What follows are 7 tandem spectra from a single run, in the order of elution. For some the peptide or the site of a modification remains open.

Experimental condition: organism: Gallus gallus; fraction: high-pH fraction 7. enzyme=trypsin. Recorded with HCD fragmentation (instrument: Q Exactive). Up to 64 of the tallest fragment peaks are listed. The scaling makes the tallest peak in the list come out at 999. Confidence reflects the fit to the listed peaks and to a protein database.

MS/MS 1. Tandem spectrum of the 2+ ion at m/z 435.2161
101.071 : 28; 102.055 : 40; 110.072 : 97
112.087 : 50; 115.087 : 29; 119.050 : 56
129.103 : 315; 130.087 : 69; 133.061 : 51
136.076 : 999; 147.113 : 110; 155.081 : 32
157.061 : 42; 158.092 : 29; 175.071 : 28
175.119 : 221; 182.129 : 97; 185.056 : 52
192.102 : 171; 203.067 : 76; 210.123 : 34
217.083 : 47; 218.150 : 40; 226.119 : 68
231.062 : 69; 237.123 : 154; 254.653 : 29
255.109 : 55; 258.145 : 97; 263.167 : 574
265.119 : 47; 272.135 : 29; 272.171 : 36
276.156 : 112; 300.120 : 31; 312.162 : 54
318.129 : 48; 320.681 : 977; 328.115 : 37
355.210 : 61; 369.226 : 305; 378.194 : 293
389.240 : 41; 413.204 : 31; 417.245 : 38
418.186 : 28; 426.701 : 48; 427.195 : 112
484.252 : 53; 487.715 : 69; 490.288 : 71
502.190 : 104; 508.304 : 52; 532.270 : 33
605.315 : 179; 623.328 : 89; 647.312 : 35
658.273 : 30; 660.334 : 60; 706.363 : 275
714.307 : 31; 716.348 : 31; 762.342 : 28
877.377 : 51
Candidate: YTDTIEK, probability 0.95
Calculated monoisotopic mass: 868.4178 Da
Explained intensity: 36%
Fragment matches:
147.113: y1
276.156: y2
389.240: y3
490.288: y4
605.315: y5
706.363: y6
265.119: b2
129.103: y1-H2O
130.087: y1-NH3
258.145: y2-H2O
237.123: a2
426.701: prec-NH3²⁺
300.120: internal TDT-H2O
318.129: internal TDT
102.055: imm(E)
136.076: imm(Y)

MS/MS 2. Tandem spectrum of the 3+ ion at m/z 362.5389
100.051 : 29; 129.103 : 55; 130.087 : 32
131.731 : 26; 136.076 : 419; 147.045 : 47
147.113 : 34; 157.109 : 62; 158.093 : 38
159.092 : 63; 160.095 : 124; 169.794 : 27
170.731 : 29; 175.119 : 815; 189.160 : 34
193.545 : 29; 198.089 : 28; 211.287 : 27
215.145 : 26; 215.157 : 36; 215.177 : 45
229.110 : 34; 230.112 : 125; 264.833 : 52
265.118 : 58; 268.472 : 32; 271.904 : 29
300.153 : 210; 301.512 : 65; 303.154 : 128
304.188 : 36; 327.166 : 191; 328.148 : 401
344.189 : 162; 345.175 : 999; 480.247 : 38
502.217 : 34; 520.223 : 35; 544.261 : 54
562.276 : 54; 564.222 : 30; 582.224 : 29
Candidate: no peptide assigned

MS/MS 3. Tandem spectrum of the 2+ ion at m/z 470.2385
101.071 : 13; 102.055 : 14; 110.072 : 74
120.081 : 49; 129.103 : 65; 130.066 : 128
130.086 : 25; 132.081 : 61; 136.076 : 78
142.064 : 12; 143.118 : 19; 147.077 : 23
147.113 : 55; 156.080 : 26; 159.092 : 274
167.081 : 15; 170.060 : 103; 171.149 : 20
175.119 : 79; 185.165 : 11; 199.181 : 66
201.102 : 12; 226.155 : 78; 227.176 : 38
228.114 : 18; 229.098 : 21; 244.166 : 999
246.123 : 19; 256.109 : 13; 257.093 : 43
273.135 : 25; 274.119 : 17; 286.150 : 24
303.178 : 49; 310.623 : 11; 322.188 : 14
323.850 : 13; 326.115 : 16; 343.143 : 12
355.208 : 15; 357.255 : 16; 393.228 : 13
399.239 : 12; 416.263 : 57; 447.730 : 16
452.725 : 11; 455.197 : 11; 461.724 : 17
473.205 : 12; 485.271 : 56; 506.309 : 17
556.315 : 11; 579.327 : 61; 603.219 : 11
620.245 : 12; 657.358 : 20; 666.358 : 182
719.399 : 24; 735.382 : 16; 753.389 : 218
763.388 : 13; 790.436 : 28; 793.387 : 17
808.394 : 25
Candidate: WSSYLQR, probability 0.98
Calculated monoisotopic mass: 938.4610 Da
Explained intensity: 32%
Fragment matches:
175.119: y1
303.178: y2
416.263: y3
579.327: y4
666.358: y5
753.389: y6
274.119: b2
286.150: y2-NH3
399.239: y3-NH3
735.382: y6-H2O
256.109: b2-H2O
343.143: b3-H2O
246.123: a2
461.724: prec-NH3²⁺
101.071: imm(Q)
136.076: imm(Y)
159.092: imm(W)

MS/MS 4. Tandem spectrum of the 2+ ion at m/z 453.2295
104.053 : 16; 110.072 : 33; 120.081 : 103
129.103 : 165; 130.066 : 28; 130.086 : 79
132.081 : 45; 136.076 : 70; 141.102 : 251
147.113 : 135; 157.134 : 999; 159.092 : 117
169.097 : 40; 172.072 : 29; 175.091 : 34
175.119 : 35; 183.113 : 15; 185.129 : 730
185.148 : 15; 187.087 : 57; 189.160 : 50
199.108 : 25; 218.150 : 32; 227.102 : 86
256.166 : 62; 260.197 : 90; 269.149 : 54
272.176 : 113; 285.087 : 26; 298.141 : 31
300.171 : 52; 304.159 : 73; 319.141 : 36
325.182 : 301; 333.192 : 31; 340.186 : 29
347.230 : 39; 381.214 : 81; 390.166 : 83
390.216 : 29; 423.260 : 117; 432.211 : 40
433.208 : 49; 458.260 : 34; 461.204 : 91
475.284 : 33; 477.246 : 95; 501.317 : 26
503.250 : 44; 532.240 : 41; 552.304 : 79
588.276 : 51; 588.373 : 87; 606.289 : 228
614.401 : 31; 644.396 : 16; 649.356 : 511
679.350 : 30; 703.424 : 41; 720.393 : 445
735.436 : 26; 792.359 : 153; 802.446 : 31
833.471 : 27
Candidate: LWESGWK, probability 0.95
Calculated monoisotopic mass: 904.4443 Da
Explained intensity: 16%
Fragment matches:
147.113: y1
333.192: y2
390.216: y3
477.246: y4
606.289: y5
300.171: b2
129.103: y1-H2O
130.086: y1-NH3
588.276: y5-H2O
272.176: a2
159.092: imm(W)

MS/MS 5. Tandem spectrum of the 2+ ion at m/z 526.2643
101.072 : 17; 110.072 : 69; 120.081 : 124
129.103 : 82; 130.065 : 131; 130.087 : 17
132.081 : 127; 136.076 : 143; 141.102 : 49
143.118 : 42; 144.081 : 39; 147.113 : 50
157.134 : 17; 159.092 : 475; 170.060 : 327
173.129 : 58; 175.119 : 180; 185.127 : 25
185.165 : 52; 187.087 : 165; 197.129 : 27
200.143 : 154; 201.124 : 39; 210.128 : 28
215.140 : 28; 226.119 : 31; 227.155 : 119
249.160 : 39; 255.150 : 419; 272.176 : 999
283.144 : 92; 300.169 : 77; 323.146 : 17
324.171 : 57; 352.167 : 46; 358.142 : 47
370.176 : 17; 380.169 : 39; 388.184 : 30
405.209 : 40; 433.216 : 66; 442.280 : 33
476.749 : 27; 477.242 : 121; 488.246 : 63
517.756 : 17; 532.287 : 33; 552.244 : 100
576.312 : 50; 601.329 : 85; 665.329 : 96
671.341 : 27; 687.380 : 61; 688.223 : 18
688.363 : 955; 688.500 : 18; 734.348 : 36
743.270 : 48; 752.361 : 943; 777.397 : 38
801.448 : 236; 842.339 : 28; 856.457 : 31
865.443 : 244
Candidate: WISIM[+15.9949]TER, probability 0.95
Calculated monoisotopic mass: 1050.5168 Da
Explained intensity: 59%
Fragment matches:
175.119: y1
405.209: y3
552.244: y4
665.329: y5
752.361: y6
865.443: y7
300.169: b2
388.184: y3-NH3
488.246: y4-CH4SO
601.329: y5-CH4SO
688.363: y6-CH4SO
734.348: y6-H2O
801.448: y7-CH4SO
272.176: a2
517.756: prec-NH3²⁺
173.129: internal IS-CO
201.124: internal IS
159.092: imm(W)

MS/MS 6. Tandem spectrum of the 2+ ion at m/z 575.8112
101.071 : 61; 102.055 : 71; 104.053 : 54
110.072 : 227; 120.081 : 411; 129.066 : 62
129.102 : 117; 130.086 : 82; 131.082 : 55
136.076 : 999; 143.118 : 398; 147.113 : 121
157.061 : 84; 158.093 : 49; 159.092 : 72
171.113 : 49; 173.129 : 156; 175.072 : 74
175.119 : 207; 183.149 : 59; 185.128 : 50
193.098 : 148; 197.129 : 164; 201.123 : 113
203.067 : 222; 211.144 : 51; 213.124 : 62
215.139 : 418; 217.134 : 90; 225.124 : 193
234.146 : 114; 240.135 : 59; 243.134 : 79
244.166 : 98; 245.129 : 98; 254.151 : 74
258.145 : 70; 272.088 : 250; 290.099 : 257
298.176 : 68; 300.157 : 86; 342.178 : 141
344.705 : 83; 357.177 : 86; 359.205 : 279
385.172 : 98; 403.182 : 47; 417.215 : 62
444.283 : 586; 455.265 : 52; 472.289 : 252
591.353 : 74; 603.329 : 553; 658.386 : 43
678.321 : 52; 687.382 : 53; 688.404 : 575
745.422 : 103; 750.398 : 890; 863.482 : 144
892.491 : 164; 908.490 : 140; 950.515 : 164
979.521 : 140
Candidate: ELGYPFPLSK, probability 0.95
Calculated monoisotopic mass: 1149.6070 Da
Explained intensity: 39%
Fragment matches:
147.113: y1
234.146: y2
444.283: y4
591.353: y5
688.404: y6
344.705: y6²⁺
908.490: y8
243.134: b2
300.157: b3
129.102: y1-H2O
130.086: y1-NH3
225.124: b2-H2O
102.055: a1
215.139: a2
298.176: internal PLS
455.265: internal PFPL
120.081: imm(F)
136.076: imm(Y)
Apparently also in the isolation window: SDSLFMLPSR [z=2] - y1 175.119, b2 203.067, b3 290.099, y3 359.205, b4 403.182, y4 472.289, y5 603.329, y6 750.398, y7 863.482, y8 950.515

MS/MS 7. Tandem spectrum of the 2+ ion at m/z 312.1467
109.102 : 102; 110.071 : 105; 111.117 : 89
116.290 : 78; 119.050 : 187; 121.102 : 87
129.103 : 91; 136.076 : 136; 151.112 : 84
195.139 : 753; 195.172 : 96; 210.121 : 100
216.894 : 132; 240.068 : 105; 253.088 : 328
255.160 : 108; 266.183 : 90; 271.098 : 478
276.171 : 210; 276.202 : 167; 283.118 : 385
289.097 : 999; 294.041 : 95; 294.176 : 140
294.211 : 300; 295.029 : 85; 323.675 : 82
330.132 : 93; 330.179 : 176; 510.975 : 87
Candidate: unknown